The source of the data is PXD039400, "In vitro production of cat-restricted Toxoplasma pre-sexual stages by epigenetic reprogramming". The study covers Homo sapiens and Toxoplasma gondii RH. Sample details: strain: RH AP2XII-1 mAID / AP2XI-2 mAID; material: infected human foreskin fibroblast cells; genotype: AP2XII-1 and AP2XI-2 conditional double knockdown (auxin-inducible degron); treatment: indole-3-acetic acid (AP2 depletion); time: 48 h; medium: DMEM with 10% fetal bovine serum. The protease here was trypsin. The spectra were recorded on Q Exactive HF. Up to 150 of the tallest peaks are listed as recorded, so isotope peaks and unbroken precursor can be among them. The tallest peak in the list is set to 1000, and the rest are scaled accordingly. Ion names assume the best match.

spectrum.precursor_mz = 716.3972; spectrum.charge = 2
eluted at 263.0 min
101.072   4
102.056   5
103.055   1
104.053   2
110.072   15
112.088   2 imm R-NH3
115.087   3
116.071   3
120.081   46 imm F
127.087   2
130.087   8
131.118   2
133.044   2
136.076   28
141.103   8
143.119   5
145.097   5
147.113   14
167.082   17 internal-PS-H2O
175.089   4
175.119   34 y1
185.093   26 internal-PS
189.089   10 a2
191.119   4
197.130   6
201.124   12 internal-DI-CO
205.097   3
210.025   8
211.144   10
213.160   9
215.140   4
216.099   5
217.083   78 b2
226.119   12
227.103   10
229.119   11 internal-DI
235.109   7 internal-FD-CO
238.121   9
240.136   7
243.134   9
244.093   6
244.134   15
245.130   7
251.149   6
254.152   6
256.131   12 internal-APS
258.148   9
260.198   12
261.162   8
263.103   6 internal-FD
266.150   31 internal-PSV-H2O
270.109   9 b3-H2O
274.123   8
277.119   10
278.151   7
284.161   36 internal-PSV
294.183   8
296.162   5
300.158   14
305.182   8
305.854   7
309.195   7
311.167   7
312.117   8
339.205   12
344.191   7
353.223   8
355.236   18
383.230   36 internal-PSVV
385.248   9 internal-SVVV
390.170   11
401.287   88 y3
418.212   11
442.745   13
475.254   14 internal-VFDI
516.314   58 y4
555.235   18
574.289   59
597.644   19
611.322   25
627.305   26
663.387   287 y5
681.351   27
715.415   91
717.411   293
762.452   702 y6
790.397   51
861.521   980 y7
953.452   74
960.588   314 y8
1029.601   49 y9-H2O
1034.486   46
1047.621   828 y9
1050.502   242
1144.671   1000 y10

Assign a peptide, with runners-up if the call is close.
#1 TDAPSVVVFDILR (0.99)

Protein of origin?
tRNA (guanine(26)-N(2))-dimethyltransferase (BN1205_108990, V5BDB0, Toxoplasma gondii), residues 595 to 607.